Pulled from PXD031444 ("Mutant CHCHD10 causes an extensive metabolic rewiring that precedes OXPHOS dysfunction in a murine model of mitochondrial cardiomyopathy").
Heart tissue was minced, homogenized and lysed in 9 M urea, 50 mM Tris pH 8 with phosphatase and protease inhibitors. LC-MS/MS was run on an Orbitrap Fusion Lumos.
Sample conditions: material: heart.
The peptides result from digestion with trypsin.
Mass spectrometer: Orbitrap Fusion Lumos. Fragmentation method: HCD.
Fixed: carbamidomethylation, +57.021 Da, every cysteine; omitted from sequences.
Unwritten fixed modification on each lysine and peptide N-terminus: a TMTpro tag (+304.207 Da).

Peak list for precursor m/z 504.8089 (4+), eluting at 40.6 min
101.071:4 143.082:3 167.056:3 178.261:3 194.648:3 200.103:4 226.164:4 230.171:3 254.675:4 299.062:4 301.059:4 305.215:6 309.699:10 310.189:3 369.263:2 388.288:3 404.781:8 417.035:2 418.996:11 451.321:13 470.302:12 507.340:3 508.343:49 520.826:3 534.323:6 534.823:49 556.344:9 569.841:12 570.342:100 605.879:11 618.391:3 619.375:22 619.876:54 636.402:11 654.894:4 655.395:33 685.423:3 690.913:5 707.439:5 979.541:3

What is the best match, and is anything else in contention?
KAMEAVAAQGK
ID confidence: 99%

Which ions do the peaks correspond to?
  101.071 imm. Q
  143.082 internal-AA
  200.103 internal-AQ
  226.164 y1++
  254.675 y2++
  305.215 tag ion
  310.189 y3-NH3++
  369.263 b1++
  404.781 b2++
  451.321 y1
  470.302 b3++
  508.343 y2
  534.823 b4++
  570.342 b5++
  618.391 y3-H2O
  619.375 y3-NH3
  619.876 b6++
  636.402 y3
  655.395 b7++
  690.913 b8++
  707.439 y4

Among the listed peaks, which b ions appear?
b1, b2, b3, b4, b5, b6, b7 and b8.

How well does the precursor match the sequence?
The error is +2.3 ppm, given a calculated m/z of 504.8078.